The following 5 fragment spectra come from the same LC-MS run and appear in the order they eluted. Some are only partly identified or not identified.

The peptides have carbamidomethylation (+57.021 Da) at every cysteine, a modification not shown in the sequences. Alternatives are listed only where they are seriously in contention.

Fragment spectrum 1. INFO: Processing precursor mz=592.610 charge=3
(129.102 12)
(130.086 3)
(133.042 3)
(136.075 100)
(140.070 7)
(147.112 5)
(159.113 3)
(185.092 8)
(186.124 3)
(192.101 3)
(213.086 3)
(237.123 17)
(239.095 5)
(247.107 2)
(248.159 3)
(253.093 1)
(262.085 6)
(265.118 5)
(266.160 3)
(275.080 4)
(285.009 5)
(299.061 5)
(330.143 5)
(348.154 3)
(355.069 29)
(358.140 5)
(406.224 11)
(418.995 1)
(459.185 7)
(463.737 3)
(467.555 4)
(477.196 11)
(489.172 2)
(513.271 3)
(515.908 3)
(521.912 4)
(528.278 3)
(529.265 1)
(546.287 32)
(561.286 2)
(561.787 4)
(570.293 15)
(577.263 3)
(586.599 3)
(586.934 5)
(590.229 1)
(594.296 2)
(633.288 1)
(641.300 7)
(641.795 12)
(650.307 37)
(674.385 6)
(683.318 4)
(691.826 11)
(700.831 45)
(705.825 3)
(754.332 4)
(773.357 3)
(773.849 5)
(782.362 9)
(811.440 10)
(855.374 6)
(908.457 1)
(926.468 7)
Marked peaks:
129.102 y1-H2O
130.086 y1-NH3
133.042 immonium C(cam)
136.075 immonium Y
147.112 y1
185.092 a2
213.086 b2
237.123 TY-CO internal
247.107 TY-H2O internal
248.159 y2
253.093 DH internal
262.085 TC internal
265.118 TY internal
266.160 HK internal
275.080 CN internal
348.154 a3
358.140 b3-H2O
406.224 y7²⁺
459.185 b4-H2O
463.737 y8²⁺
467.555 y12³⁺
477.196 b4
489.172 CNVD internal
513.271 y9²⁺
521.912 y13³⁺
528.278 y5-H2O
529.265 y5-NH3
546.287 y5
561.286 y10-H2O²⁺
570.293 y10²⁺
586.599 precursor-H2O³⁺
586.934 precursor-NH3³⁺
641.300 y11-H2O²⁺
641.795 y11-NH3²⁺
650.307 y11²⁺
674.385 y6
691.826 y12-H2O²⁺
700.831 y12²⁺
773.357 y13-H2O²⁺
773.849 y13-NH3²⁺
782.362 y13²⁺
811.440 y7
908.457 y8-H2O
926.468 y8
Rank 1: (pyro)-QTYTCNVDHKPSNTK, 0.90
Modified residues: cyclisation to pyroglutamate on the N-terminus; Formula: C74H114N22O27S; Calculated mass: 1774.7944 Da; Intensity explained: 82%; Backbone bonds with an ion: 11 of 14; Source protein: Immunoglobulin heavy constant gamma 2 (IGHG2, P01859); Stretches of unproven order: Q1-T2, P11-N13

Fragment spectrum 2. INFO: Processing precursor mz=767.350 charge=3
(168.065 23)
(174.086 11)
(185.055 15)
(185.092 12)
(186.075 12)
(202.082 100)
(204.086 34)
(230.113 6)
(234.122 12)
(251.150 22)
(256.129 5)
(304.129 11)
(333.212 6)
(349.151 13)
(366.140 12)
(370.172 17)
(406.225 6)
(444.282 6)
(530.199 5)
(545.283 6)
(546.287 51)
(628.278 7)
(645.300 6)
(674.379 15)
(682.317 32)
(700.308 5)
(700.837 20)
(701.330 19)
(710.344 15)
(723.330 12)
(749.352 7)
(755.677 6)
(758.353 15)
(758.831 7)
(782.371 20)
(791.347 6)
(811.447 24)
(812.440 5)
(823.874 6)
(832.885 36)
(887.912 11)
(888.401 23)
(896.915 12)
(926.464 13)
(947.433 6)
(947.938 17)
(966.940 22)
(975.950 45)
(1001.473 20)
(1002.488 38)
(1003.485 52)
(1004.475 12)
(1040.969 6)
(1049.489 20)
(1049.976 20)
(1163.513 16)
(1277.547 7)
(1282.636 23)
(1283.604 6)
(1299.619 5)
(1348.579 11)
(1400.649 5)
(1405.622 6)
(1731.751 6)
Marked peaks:
174.086 a2
185.055 b2-NH3
185.092 PS internal
202.082 b2
230.113 TQ internal
349.151 b3
406.225 y7²⁺
546.287 y5
674.379 y6
700.837 y12²⁺
782.371 y13²⁺
811.447 y7
823.874 y14-H2O²⁺
832.885 y14²⁺
887.912 y15-H2O²⁺
888.401 y15-NH3²⁺
896.915 y15²⁺
926.464 y8
947.433 y16²⁺
947.938 y16²⁺ iso1
966.940 y17-H2O²⁺
975.950 y17²⁺
1040.969 y18-NH3²⁺
1049.489 y18²⁺
1299.619 y11
1400.649 y12
Rank 1: SNFGTQTYTCNVDHKPSNTK picked at isotope +1, 0.90
Modified residues: only the fixed ones; Formula: C96H147N29O35S; Calculated mass: 2298.0335 Da; Intensity explained: 50%; Backbone bonds with an ion: 12 of 19; Source protein: Immunoglobulin heavy constant gamma 2 (IGHG2, P01859); Stretches of unproven order: S1-N2, C10-V12, P16-K20

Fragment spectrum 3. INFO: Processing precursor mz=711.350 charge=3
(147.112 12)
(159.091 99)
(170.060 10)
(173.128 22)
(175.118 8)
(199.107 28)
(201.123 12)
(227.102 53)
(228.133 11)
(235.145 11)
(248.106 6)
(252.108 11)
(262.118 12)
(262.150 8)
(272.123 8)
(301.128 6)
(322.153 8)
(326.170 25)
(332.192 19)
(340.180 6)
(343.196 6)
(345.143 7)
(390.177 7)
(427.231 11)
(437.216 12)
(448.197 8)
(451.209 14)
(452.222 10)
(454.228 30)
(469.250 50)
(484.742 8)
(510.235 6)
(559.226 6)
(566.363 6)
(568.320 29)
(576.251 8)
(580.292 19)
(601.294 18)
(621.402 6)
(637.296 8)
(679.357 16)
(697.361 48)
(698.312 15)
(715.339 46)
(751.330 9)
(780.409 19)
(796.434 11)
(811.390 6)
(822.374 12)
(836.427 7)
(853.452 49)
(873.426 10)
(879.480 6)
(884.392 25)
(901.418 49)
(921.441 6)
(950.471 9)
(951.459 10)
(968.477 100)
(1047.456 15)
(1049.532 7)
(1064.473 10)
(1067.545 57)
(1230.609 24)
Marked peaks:
147.112 y1
159.091 immonium W
199.107 a2
201.123 y2-NH3
227.102 b2
252.108 HN internal
272.123 VDG internal
326.170 b3
332.192 y3
340.180 y6-H2O²⁺
427.231 y8²⁺
452.222 y4-NH3
469.250 y4
484.742 y9²⁺
568.320 y5
679.357 y6-H2O
697.361 y6
796.434 y7
836.427 y8-NH3
853.452 y8
950.471 y9-H2O
951.459 y9-NH3
968.477 y9
1049.532 y10-H2O
1067.545 y10
1230.609 y11
Rank 1: PEVKFN(deam)WYVDGVEVHNAK, 0.90 or PEVKFNWYVDGVEVHNAK picked at isotope +1, 0.10
The 1 Da shift has two readings: isotope or deamidation.
Modified residues: deamidation on N6; Formula: C99H142N24O29; Calculated mass: 2131.0375 Da; Intensity explained: 59%; Backbone bonds with an ion: 12 of 17; Stretches of unproven order: P1-E2, K4-W7, N16-A17

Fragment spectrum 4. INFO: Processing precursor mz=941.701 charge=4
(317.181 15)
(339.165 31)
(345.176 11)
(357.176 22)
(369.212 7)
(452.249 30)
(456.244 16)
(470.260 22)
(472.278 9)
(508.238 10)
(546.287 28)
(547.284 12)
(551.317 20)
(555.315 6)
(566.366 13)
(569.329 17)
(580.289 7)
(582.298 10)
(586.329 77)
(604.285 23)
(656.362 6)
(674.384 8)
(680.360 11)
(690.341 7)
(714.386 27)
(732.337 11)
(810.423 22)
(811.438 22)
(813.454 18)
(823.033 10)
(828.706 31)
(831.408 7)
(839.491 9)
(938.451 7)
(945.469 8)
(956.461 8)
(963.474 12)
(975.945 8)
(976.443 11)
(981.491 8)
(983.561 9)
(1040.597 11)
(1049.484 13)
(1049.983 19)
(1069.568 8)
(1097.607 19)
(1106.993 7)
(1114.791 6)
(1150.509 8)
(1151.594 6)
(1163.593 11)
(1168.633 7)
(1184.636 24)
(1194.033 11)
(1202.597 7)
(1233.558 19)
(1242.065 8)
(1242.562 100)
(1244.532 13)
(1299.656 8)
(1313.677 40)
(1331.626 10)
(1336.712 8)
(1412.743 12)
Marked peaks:
317.181 a4
345.176 b4
508.238 b5
546.287 y5
656.362 y6-H2O
674.384 y6
690.341 b7-H2O
811.438 y7
828.706 y22³⁺
938.451 y16-H2O²⁺
963.474 b10-H2O
975.945 y17²⁺
976.443 y17²⁺ iso1
981.491 b10
1049.484 y18²⁺
1049.983 y18²⁺ iso1
1106.993 y19²⁺
1150.509 y20²⁺
1163.593 b12-H2O
1194.033 y21²⁺
1233.558 y22-H2O²⁺
1242.562 y22²⁺
Rank 1: SSGLYSLSSVVTVPSSN(deam)FGTQTYTCNVDHKPSNTK, 0.45 or SSGLYSLSSVVTVPSSNFGTQTYTCN(deam)VDHKPSNTK, 0.30 or SSGLYSLSSVVTVPSSNFGTQ(deam)TYTCNVDHKPSNTK, 0.15
Positional isomers that this scan does not fully resolve.
Source protein: Immunoglobulin heavy constant gamma 2 (IGHG2, P01859)

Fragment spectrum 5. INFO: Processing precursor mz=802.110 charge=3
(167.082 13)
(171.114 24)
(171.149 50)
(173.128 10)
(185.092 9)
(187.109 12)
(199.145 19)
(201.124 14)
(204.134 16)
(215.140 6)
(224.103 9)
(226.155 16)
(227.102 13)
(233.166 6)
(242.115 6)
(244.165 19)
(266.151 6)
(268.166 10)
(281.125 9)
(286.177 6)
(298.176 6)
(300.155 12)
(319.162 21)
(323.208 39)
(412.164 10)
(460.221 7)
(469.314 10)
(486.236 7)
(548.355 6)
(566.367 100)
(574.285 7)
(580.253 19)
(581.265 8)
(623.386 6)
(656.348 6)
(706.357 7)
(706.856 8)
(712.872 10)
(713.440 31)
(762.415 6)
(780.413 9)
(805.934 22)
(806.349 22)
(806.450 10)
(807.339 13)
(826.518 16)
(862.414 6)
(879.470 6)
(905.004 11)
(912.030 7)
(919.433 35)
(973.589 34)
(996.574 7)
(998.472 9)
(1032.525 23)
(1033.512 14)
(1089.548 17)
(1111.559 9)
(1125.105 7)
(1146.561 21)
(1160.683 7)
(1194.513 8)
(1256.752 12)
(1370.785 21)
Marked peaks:
224.103 GPS-H2O internal
226.155 y2-H2O
242.115 GPS internal
244.165 y2
266.151 PAP internal
323.208 PPK internal
469.314 y4
566.367 y5
713.440 y6
826.518 y7
912.030 y17²⁺
973.589 y8
1256.752 y11
1370.785 y13
Rank 1: PRCPAPELLGGPSVFLFPPKPK, 0.90
Modified residues: only the fixed ones; Formula: C114H178N28O27S; Calculated mass: 2403.3137 Da; Intensity explained: 34%; Backbone bonds with an ion: 9 of 21; Source protein: Immunoglobulin heavy constant gamma 3 (IGHG3, P01860); Stretches of unproven order: P1-A5, P6-L9, P12-V14, P19-K20, P21-K22

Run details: organism=Homo sapiens. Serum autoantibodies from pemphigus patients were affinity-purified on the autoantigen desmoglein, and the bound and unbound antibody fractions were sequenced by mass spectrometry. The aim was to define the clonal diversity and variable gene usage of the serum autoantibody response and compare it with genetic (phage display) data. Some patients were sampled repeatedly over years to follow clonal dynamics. Dissociation method: HCD.